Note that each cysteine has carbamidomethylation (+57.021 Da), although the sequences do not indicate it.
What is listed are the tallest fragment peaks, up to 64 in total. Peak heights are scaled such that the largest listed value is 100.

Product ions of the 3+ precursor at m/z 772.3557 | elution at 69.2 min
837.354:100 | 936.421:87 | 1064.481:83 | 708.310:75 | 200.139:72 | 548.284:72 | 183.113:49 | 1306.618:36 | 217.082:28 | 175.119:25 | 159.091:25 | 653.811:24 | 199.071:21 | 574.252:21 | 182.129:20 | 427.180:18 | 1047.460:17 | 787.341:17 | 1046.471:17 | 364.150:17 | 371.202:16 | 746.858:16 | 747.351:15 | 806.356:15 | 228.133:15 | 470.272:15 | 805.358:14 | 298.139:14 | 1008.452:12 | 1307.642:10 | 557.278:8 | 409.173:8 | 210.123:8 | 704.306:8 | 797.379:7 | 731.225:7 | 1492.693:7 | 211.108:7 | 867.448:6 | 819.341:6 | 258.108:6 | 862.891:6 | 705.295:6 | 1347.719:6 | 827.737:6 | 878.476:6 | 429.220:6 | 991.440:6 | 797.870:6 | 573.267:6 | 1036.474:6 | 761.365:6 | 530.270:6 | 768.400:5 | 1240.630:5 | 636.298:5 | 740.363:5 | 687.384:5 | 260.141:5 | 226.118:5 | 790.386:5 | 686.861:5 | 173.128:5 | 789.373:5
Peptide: QVSEFMTWK[+114.0429]QVECPFER (near certain)
Formula: C102H151N27O31S2 | Calculated monoisotopic mass: 2314.0511 Da | Species: Mus musculus | Measured neutral mass: 2314.045 Da | Residues the ladder does not order: Q1-V2, S3-F5, F15-E16
Assignments:
159.091	W immonium
175.119	y1
199.071	int SE-H2O
200.139	a2
210.123	b2-H2O
211.108	b2-NH3
217.082	int SE
226.118	y3 2+
228.133	b2
298.139	b3-NH3
364.150	int SEF
371.202	int K[+114.0429]Q
427.180	b4-NH3
429.220	int WK[+114.0429]
470.272	int K[+114.0429]QV
530.270	y4-H2O
548.284	y4
557.278	int WK[+114.0429]Q
573.267	b5-H2O
574.252	b5-NH3
653.811	y9 2+
704.306	b6-H2O
705.295	b6-NH3
708.310	y5
746.858	y10 2+
797.379	y11 2+
805.358	b7-H2O
819.341	y6-H2O
837.354	y6
862.891	y12 2+
936.421	y7
991.440	b8-H2O
1046.471	y8-H2O
1047.460	y8-NH3
1064.481	y8
1306.618	y9
1492.693	y10

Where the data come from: Derived from Mus musculus. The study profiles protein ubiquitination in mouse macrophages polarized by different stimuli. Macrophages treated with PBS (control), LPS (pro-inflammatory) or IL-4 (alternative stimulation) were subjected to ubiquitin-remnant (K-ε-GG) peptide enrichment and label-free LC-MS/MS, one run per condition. Urea lysis, DTT reduction, iodoacetamide alkylation, trypsin digestion, C18 desalting, K-ε-GG antibody enrichment (PTMScan); nanoLC on 30 cm C18 column, Q Exactive Plus data-dependent top 10, positive mode. Experimental condition: material: macrophages; treatment: lipopolysaccharide; extract: K-ε-GG ubiquitin remnant peptide enrichment. The digesting enzyme was trypsin. Ions fragmented via HCD.